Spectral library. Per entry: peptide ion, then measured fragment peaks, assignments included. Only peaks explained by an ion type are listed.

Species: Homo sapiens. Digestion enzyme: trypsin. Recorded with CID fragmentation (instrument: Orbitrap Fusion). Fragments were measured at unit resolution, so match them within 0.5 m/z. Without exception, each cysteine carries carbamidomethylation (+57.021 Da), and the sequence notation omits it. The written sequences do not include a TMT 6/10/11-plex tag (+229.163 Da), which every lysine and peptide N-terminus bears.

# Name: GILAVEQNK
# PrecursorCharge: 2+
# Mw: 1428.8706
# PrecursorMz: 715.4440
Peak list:
1030.56  353 y7
940.61  176 b7
917.51  278 y6
846.37  190 y5
812.42  232 b6
747.39  273 y4
706.66  753 precursor-H2O(2+)
684.21  150 b5 iso1
683.37  999 b5
655.42  103 a5
618.37  251 y3
584.39  421 b4
513.37  298 b3
490.24  144 y2
400.22  237 b2
376.27  175 y1
372.23  146 a2
$$$$
Assignment confidence: 0.99

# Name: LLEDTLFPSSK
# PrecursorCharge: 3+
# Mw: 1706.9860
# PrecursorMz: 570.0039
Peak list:
1062.54  252 b7 iso1
1061.55  695 b7
915.51  103 b6 iso1
914.48  462 b6
801.36  86 b5
794.51  43 y5
667.27  528 b10(2+)
658.31  122 b10-H2O(2+) or b10-NH3(2+)
648.41  179 y4 iso1
647.34  999 y4
579.82  67 b8(2+)
564.02  377 precursor-H2O(3+)
550.38  123 y3
531.33  731 b7(2+)
457.77  158 b6(2+)
397.82  303 y5(2+)
377.27  47 y1 iso1
376.24  234 y1
324.18  744 y4(2+)
315.17  111 a1
$$$$
Assignment confidence: 0.99

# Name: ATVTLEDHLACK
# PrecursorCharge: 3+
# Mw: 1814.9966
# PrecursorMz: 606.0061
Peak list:
960.50  118 b7 iso1
959.44  339 b7
845.50  54 b6 iso1
844.43  173 b6
721.33  82 y4 iso1
720.43  275 y4
715.42  45 b5
640.93  350 b10(2+)
600.14  304 precursor-H2O(3+)
548.85  999 b8(2+)
537.20  54 y2 iso1
536.26  364 y2
501.35  38 b3
486.71  127 y6(2+)
473.22  78 a3
429.35  173 y5(2+)
377.21  26 y1 iso1
376.24  232 y1
301.15  69 b1
273.13  27 a1
$$$$
Assignment confidence: 0.99